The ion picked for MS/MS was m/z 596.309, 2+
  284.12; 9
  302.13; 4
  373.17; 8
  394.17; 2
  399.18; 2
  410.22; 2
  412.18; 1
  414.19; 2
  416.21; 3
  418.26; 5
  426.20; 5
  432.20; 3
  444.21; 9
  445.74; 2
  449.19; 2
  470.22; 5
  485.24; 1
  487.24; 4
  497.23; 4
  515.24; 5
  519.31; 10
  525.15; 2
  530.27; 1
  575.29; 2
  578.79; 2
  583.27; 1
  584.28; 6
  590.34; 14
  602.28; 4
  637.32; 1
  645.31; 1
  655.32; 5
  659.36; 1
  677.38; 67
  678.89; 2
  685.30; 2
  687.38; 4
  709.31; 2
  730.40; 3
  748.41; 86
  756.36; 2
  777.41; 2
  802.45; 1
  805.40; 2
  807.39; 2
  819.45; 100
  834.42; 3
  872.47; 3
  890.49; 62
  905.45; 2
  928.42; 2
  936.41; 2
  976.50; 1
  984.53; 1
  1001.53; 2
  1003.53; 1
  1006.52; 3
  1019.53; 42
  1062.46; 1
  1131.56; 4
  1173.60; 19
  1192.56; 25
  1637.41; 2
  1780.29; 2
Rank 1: ATEAAASATTAVK (confidence 99%)
Intensity explained: 80% | Backbone bonds with an ion: 8 of 12 | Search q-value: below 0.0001
Fragment matches:
418.26: y4
519.31: y5
590.34: y6
677.38: y7
748.41: y8
819.45: y9
890.49: y10
445.74: y10^2
1019.53: y11
302.13: b3
373.17: b4
444.21: b5
515.24: b6
602.28: b7
659.36: y7-H2O
730.40: y8-H2O
872.47: y10-H2O
1001.53: y11-H2O
284.12: b3-H2O
426.20: b5-H2O
497.23: b6-H2O
584.28: b7-H2O
655.32: b8-H2O
756.36: b9-H2O
928.42: b11-H2O
416.21: a5

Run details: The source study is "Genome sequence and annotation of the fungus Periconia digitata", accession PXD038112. Material from Periconia digitata was analysed. Proteomic data were generated to support genome annotation of the fungus Periconia digitata, grown in several liquid media. Mycelium proteins were extracted sequentially with different buffers and analysed by LC-MS/MS. Conditions of this sample: strain: Y3 (CNCM I-4278); material: mycelium. Enzyme used for proteolysis: trypsin. Instrument for these spectra: timsTOF Pro.